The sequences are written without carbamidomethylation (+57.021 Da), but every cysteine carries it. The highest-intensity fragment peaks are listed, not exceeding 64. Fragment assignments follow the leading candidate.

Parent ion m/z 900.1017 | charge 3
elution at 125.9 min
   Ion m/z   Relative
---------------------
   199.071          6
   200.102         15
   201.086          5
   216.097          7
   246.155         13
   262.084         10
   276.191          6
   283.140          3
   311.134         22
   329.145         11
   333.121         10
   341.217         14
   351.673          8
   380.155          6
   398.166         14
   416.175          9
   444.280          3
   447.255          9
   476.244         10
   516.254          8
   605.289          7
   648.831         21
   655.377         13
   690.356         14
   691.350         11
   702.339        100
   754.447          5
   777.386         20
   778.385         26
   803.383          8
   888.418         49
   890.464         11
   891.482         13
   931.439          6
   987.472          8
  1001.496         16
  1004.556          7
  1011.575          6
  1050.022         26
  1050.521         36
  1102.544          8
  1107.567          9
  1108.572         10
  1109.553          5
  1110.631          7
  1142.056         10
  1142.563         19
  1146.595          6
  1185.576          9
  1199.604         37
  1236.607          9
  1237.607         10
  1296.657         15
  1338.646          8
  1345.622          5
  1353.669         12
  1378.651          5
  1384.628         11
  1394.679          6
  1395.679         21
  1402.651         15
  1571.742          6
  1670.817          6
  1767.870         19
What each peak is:
- internal AQ, 200.10
- b2, 201.09
- internal QS, 216.10
- y2, 246.16
- b3-H2O, 311.13
- b3, 329.15
- y6²⁺, 351.67
- b4-H2O, 398.17
- b4, 416.18
- y4, 476.24
- internal PSPPH, 516.25
- y5, 605.29
- y11²⁺, 648.83
- y6, 702.34
- y7, 888.42
- y8, 1001.50
- y19²⁺, 1050.02
- y19²⁺ isotope, 1050.52
- y9, 1102.54
- y21²⁺, 1142.06
- y21²⁺ isotope, 1142.56
- y22²⁺, 1185.58
- y10, 1199.60
- y11, 1296.66
- b13, 1345.62
- y12, 1353.67
- b14-H2O, 1384.63
- b14, 1402.65
- y14, 1571.74
- y15, 1670.82
- y16, 1767.87
Peptide: EAQSPSPPHPVSMGPPTLWPETEAR
Match probability: 99%
Mods: none
Explained intensity: 64%
Bonds covered: 17 of 24
Source protein: Microtubule-associated protein 1A (MAP1A, H9Z8Z8)
Position in protein: 2080-2104
Neutral mass: 2697.283 Da
Order not shown by the fragments: E1-A2, P5-S6, P7-H9, S12-M13, T22-E23, A24-R25

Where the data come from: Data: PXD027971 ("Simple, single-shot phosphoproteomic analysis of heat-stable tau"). Species listed for the study: Macaca mulatta and Rattus norvegicus. Conditions of this sample: material: dorsolateral prefrontal cortex; time: 25.3 years of age; age group: aged; extract: heat-stable fraction, total lysate (unenriched). Digestion was done with trypsin. The instrument used was Q Exactive.